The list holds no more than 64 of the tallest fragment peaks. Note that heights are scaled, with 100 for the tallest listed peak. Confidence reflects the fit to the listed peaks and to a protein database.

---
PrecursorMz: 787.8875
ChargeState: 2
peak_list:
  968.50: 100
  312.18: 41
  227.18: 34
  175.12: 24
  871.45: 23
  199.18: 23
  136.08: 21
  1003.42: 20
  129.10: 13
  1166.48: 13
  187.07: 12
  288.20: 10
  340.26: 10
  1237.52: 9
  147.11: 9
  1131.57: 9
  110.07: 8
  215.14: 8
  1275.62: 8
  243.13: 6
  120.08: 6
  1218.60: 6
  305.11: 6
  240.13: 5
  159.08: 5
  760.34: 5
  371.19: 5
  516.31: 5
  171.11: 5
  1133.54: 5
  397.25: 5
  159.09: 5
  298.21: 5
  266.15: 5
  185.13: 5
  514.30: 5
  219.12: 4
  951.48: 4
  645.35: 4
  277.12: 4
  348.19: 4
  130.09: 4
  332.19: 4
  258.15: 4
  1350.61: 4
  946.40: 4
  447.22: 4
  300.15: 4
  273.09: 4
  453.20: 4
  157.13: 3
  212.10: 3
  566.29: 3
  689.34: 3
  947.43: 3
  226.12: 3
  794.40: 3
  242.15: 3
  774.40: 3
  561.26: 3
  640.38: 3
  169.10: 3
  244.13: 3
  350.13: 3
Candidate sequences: {"GELGSYPPEEIVER": 0.99}
Chemical formula: C69H107N17O25
Calculated mass: 1573.7624 Da
Bonds covered: 10 of 13
Observed mass: 1573.760 Da
Order not shown by the fragments: G1-E2, I11-E13
Matched peaks: y8 = 968.50 | y1 = 175.12 | y7 = 871.45 | immonium Y = 136.08 | b2 = 187.07 | y9 = 1131.57 | y11 = 1275.62 | y10 = 1218.60 | internal-LGS-H2O = 240.13 | a2 = 159.08 | y4 = 516.31 | y8-NH3 = 951.48 | y5 = 645.35 | internal-LGS = 258.15 | b3 = 300.15 | internal-PPEE = 453.20 | y9++ = 566.29 | y6 = 774.40

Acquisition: Species in the dataset: Spodoptera frugiperda and Trichoplusia ni. Sample details: strain: Sf21; material: cells; extract: tryptic peptides, high pH reversed-phase prefractionated; method: MaxQuant Andromeda peak list, HCD FTMS. Proteolytic enzyme: trypsin. The software merged each recognised isotope cluster into one peak at charge 1.